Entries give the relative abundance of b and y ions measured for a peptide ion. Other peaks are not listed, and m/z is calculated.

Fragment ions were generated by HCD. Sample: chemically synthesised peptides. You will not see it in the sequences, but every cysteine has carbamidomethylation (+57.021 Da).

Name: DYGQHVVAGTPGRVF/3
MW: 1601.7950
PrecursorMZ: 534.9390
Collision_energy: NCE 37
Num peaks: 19
166.086 27 y1
265.155 2 y2
279.098 6 b2
288.169 49 y5^2+
350.656 2 b6^2+
464.178 2 b4
478.277 28 y4
570.320 2 y11^2+
575.330 100 y5
601.237 20 b5
676.378 4 y6
700.305 21 b6
733.399 16 y7
799.373 9 b7
804.436 15 y8
870.410 4 b8
903.505 16 y9
927.432 5 b9
1002.573 5 y10

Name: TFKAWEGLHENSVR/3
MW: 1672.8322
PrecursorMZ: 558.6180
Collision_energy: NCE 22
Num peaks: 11
175.119 27 y1
249.123 18 b2
371.186 18 y6^2+
456.238 18 y8^2+
535.775 9 b9^2+
604.305 18 y5
613.799 36 y10^2+
649.318 100 y11^2+
713.365 100 y12^2+
741.364 9 y6
750.367 9 b13^2+

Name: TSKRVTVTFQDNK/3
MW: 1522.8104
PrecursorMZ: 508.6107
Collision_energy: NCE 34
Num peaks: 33
147.113 42 y1
159.095 1 b3^2+
189.087 21 b2
237.145 3 b4^2+
261.156 100 y2
286.679 4 b5^2+
317.182 1 b3
326.158 8 y5^2+
337.203 12 b6^2+
376.183 32 y3
376.682 6 y6^2+
386.737 18 b7^2+
426.217 1 y7^2+
437.261 15 b8^2+
473.283 10 b4
504.241 34 y4
510.795 14 b9^2+
572.352 18 b5
574.825 8 b10^2+
604.325 9 y10^2+
632.338 29 b11^2+
651.310 51 y5
668.373 40 y11^2+
673.399 22 b6
689.360 4 b12^2+
711.889 35 y12^2+
752.357 64 y6
772.468 28 b7
851.426 9 y7
873.515 14 b8
952.473 2 y8
1020.584 10 b9
1148.642 2 b10

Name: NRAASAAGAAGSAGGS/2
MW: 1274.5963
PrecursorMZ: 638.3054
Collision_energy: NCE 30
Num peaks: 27
106.050 10 y1
163.071 19 y2
220.093 14 y3
291.130 28 y4
350.180 18 b8^2+
378.162 11 y5
385.699 71 b9^2+
413.226 13 b4
421.217 68 b10^2+
435.183 23 y6
449.728 44 b11^2+
493.244 34 b12^2+
500.258 12 b5
506.221 23 y7
557.273 22 b14^2+
571.295 25 b6
577.258 9 y8
634.279 9 y9
642.332 43 b7
699.353 36 b8
705.316 8 y10
770.390 100 b9
841.427 74 b10
898.449 44 b11
985.481 63 b12
1056.518 39 b13
1113.540 15 b14

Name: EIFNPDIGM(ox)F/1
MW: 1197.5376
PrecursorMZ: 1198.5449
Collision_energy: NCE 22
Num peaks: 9
483.227 4 y4
504.245 7 b4
695.307 100 y6
716.325 16 b6
809.350 31 y7
829.409 48 b7
886.430 8 b8
956.418 15 y8
1033.466 22 b9

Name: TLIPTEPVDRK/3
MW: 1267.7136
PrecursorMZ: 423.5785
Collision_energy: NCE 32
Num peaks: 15
147.113 7 y1
152.111 1 y2^2+
215.139 66 b2
303.214 17 y2
307.685 18 y5^2+
328.223 6 b3
418.241 10 y3
422.730 3 y7^2+
471.256 67 y8^2+
517.309 10 y4
527.798 6 y9^2+
614.362 100 y5
743.405 31 y6
844.452 43 y7
941.505 12 y8

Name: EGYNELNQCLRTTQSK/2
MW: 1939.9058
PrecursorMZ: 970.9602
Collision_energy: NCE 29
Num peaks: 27
147.113 10 y1
187.071 10 b2
234.145 37 y2
350.135 14 b3
362.203 18 y3
463.251 17 y4
464.178 12 b4
564.299 21 y5
593.220 34 b5
618.312 11 y10^2+
674.854 16 y11^2+
706.304 13 b6
720.400 40 y6
739.375 17 y12^2+
796.396 55 y13^2+
833.484 26 y7
877.928 20 y14^2+
906.439 32 y15^2+
993.515 50 y8
1121.573 44 y9
1235.616 100 y10
1348.700 52 y11
1377.622 17 b11
1477.743 23 y12
1579.717 16 b13
1591.786 9 y13
1707.776 14 b14

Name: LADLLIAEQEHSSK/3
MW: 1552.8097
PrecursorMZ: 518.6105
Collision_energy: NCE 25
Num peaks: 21
147.113 1 y1
185.128 26 b2
234.145 2 y2
300.155 23 b3
321.177 5 y3
413.239 11 b4
422.693 2 y7^2+
458.212 11 y8^2+
514.754 31 y9^2+
526.324 8 b5
571.296 32 y10^2+
587.278 3 y5
627.838 16 y11^2+
639.408 1 b6
685.352 100 y12^2+
715.337 6 y6
720.870 67 y13^2+
844.380 9 y7
915.417 28 y8
1028.501 12 y9
1141.585 2 y10

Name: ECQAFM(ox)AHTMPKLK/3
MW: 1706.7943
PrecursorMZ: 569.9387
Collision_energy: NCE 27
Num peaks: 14
147.113 15 y1
260.197 11 y2
290.081 15 b2
427.749 4 y7^2+
463.268 7 y8^2+
485.345 15 y4
536.786 33 y9^2+
610.320 74 y10^2+
645.839 100 y11^2+
709.868 56 y12^2+
717.433 7 y6
789.883 11 y13^2+
854.492 4 y7
925.529 4 y8

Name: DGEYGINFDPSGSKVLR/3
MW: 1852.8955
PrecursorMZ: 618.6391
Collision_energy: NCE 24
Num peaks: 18
173.056 10 b2
302.098 42 b3
422.256 20 y8^2+
465.162 9 b4
479.769 9 y9^2+
522.183 8 b5
553.304 14 y10^2+
610.325 69 y11^2+
635.267 7 b6
666.867 24 y12^2+
695.378 100 y13^2+
749.310 1 b7
776.910 72 y14^2+
841.431 4 y15^2+
843.505 16 y8
958.532 4 y9
1011.405 1 b9
1105.600 1 y10